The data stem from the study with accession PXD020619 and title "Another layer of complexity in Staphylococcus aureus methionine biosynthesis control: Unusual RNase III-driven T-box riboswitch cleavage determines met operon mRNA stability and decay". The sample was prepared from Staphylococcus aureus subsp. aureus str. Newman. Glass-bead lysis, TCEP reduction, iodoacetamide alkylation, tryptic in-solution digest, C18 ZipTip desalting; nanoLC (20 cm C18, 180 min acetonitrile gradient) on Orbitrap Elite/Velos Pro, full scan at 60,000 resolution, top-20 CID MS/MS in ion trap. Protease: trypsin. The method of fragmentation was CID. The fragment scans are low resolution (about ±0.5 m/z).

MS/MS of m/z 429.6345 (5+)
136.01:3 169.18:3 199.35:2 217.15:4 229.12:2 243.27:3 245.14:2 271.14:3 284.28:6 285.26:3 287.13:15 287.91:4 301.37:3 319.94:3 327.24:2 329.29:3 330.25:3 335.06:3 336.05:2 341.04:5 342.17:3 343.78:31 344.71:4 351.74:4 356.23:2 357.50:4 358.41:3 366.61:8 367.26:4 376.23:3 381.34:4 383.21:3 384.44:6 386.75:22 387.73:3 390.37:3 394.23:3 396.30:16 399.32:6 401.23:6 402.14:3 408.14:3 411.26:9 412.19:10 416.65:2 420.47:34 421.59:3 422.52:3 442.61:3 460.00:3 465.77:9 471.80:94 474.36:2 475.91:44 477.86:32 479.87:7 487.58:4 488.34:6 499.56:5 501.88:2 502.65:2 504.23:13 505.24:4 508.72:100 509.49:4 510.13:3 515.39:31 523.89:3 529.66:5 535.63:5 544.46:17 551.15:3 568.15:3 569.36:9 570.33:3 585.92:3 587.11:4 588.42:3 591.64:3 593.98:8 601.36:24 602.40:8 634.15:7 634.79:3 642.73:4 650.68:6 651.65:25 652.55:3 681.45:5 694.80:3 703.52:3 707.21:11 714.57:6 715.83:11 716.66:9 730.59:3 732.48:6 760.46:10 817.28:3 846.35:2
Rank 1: LMKDIIEDVNKIYGLDHK [0.99]
Modified residues: none
Monoisotopic mass: 2143.1347 Da
Precursor mass error: +0.6 ppm
Cleavages seen: 9 of 17
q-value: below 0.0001
Order not fixed by the main ion series: L1-M2, K3-D4, N10-I12, G14-K18
Matched peaks: 569.36 -> y5, 544.46 -> y9^2+, 396.30 -> y10^3+ +V, 651.65 -> y11^2+ +D, 715.83 -> y12^2+ +E, 477.86 -> y12^3+, 515.39 -> y13^3+ +I, 245.14 -> b2 +LM, 488.34 -> b4 +KD, 601.36 -> b5 +I, 471.80 -> b12^3+, 707.21 -> b12^2+ or y12-18^2+, 136.01 -> immonium Y, 570.33 -> y5 isotope, 602.40 -> b5 isotope